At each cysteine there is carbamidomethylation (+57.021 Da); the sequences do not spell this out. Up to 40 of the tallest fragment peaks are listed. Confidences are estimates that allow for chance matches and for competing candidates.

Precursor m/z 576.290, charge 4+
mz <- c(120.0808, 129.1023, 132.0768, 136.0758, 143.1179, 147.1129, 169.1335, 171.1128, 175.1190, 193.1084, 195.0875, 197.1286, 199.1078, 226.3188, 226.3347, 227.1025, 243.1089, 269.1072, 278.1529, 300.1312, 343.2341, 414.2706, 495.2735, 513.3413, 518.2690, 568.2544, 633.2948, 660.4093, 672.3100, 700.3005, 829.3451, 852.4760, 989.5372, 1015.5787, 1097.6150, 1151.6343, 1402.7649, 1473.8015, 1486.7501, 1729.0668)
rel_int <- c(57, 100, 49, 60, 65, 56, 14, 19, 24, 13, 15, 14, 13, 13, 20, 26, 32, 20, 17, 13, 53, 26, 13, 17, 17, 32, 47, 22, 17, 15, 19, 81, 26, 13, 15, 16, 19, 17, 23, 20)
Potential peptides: {"VQGHDYEAGGSVIHPLNLHMK": "90%"}
PTMs: none
Chemical formula: C101H156N30O30S
Intensity explained: 38%
Backbone bonds with an ion: 7 of 20
Protein match: Prenylcysteine oxidase 1 (Pcyox1, Q99ML5)
Taxon: Rattus norvegicus
Order not shown by the fragments: V1-Y6, G9-I13, P15-H19
Peak assignments: 147.1129 y1, 278.1529 y2, 852.4760 y7, 989.5372 y8, 495.2735 y8 2+, 1402.7649 y13, 1473.8015 y14, 700.3005 b6, 829.3451 b7, 129.1023 y1-H2O, 672.3100 a6, 136.0758 imm Y
Probably co-isolated: NQGLGGPEPAKDTGTDLKGHGSVFVAPVK (5+), giving 243.1089 b2, 300.1312 b3, 343.2341 y3, 414.2706 y4, 513.3413 y5, 660.4093 y6, 1097.6150 y11

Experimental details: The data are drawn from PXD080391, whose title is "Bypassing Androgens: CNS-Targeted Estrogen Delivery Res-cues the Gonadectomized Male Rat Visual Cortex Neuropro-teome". The origin of the sample is Rattus norvegicus. The sample: strain: Brown Norway; material: visual cortex. enzyme=trypsin. MS/MS acquired on Orbitrap Exploris 480.